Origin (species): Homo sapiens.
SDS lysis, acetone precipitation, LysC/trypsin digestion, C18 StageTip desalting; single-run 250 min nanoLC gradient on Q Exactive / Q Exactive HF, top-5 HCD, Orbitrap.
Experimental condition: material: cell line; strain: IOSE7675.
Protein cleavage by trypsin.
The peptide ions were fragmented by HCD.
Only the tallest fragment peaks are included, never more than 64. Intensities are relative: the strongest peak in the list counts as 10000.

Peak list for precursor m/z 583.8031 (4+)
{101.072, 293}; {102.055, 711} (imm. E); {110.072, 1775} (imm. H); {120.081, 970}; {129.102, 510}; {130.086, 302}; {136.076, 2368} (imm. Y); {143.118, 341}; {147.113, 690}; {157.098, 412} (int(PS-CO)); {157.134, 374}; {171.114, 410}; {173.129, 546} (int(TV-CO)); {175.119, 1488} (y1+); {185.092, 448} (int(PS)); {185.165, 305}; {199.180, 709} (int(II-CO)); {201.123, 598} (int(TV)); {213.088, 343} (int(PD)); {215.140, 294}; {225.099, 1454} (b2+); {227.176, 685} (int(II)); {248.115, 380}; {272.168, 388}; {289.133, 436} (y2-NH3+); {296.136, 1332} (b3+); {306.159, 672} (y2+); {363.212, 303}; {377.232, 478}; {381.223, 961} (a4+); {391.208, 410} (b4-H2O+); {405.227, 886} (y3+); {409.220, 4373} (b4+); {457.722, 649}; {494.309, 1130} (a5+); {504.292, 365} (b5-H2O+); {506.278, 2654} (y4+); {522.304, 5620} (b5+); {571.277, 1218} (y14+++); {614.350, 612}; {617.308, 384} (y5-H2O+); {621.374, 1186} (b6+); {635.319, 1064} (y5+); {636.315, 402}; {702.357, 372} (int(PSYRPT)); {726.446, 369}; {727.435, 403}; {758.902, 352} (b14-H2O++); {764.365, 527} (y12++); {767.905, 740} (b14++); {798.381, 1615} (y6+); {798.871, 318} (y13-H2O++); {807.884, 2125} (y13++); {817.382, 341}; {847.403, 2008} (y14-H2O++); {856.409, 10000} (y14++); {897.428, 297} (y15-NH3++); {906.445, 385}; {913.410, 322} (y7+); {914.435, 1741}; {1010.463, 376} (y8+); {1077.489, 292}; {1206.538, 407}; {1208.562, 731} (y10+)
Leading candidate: HSAIIVPSYRPTPDYETVMR
Certainty: near certain
Runners-up: none in contention
Modifications: none
Formula: C104H162N28O31S
Mass error: +6.5 ppm
Matched intensity: 82%
Species: Homo sapiens
Measured neutral mass: 2331.183 Da